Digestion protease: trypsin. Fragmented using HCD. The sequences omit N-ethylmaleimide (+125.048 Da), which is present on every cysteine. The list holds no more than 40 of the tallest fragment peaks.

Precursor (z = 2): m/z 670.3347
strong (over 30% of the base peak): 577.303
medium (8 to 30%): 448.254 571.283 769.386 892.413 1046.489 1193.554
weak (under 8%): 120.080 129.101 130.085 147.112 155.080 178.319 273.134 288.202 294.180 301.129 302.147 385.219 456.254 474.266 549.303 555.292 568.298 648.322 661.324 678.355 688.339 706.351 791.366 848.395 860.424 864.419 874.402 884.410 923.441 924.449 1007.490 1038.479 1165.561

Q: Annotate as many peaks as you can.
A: 147.112: y1 +K, 294.180: y2 +F, 448.254: y4 +PG, 549.303: y5 +T, 769.386: y7 +GY, 884.410: y8 +D, 577.303: y10(2+) +LR, 456.254: b4, 571.283: b5 +D, 791.366: b7 +GY, 892.413: b8 +T, 1046.489: b10 +PG, 1193.554: b11 +F, 129.101: y1-H2O, 130.085: y1-NH3, 568.298: y10-H2O(2+), 874.402: b8-H2O, 864.419: a8, 1165.561: a11, 661.324: precursor-H2O(2+), 155.080: int PG, 302.147: int PGF, 385.219: int DLR, 120.080: immonium F

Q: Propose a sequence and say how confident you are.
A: ADLRDGYTPGFK [99%]

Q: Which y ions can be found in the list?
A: y1, y2, y4, y5, y7, y8 and y10.